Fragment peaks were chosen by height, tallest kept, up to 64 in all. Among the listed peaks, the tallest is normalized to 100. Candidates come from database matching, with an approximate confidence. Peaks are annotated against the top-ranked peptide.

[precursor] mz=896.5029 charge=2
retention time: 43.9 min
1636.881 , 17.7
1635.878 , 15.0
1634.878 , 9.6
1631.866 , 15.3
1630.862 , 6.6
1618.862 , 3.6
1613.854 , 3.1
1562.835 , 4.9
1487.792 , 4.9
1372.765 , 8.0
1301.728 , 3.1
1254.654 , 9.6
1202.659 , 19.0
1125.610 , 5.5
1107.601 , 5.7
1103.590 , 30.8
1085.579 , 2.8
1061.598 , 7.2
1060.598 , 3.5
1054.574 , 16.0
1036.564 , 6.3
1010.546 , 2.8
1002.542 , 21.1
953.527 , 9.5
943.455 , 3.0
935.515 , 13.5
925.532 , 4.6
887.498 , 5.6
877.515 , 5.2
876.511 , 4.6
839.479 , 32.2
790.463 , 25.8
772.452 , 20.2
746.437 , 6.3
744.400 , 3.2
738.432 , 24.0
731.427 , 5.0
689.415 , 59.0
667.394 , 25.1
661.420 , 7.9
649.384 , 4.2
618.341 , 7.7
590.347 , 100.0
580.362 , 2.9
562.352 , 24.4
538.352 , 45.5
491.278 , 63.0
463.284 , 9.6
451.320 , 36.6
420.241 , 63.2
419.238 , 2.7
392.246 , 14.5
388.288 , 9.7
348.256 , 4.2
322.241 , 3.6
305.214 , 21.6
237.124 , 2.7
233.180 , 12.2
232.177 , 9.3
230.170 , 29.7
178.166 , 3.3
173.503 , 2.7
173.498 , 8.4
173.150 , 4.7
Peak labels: 305.214 = intact tag; 392.246 = a1; 420.241 = b1; 451.320 = y1; 463.284 = a2; 491.278 = b2; 538.352 = y2; 562.352 = a3; 590.347 = b3; 649.384 = y3-H2O; 661.420 = a4; 667.394 = y3; 689.415 = b4; 738.432 = y4; 772.452 = b5-H2O; 790.463 = b5; 839.479 = y5; 887.498 = p-H2O++; 925.532 = a6; 935.515 = b6-H2O; 953.527 = b6; 1002.542 = y6; 1036.564 = b7-H2O; 1054.574 = b7; 1085.579 = y7-H2O; 1103.590 = y7; 1107.601 = b8-H2O; 1125.610 = b8; 1202.659 = y8; 1254.654 = b9; 1301.728 = y9; 1372.765 = y10
Possible peptides: {"[+304.2071]-DAVVTYTAESK[+304.2071]": "99%"}
Modified residues: a TMTpro tag on the N-terminus and a TMTpro tag on K11; Molecular formula: C67[13C]14H132N14[15N]4O26; Error: +0.1 ppm; Residues whose order the peaks leave open: none

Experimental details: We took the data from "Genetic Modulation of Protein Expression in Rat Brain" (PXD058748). organism=Rattus norvegicus. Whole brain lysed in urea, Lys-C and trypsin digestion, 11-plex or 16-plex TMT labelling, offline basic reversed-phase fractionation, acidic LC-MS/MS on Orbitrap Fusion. The sample: material: whole brain. Proteins were cut into peptides with trypsin. The spectra come from Orbitrap Fusion, and fragmentation was by HCD.